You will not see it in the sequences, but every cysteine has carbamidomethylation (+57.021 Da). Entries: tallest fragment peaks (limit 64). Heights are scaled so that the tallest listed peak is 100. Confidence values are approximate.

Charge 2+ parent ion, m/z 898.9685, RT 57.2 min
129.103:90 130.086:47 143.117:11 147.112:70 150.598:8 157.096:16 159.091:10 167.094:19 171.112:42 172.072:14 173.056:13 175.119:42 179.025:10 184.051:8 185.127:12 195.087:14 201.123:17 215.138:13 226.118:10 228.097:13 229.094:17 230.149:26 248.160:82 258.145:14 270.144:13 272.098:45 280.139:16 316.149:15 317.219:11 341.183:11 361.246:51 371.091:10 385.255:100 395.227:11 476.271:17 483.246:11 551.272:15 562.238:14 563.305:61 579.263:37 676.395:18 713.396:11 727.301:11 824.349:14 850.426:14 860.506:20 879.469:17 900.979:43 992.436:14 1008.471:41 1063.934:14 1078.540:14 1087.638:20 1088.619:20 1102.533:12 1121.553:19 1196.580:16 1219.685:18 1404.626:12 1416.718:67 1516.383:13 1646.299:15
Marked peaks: 129.103 -> y1-H2O | 130.086 -> y1-NH3 | 147.112 -> y1 | 230.149 -> y2-H2O | 248.160 -> y2 | 272.098 -> b3 | 316.149 -> internal-LSD | 361.246 -> y3 | 476.271 -> y4 | 551.272 -> a6 | 562.238 -> b6-NH3 | 563.305 -> y5 | 579.263 -> b6 | 676.395 -> y6 | 824.349 -> b8 | 860.506 -> y8 | 1008.471 -> b10 | 1087.638 -> y10 | 1121.553 -> b11
Candidates, best first: {"(+43.01)-NGGLGHMNIALLSDLTK": "99%"}
Formula: C76H129N23O25S; Error: -1.5 ppm; Intensity explained: 47%; Cleavages seen: 12 of 16

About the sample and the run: Sample from Homo sapiens. The protease used was trypsin. Fragmented using HCD.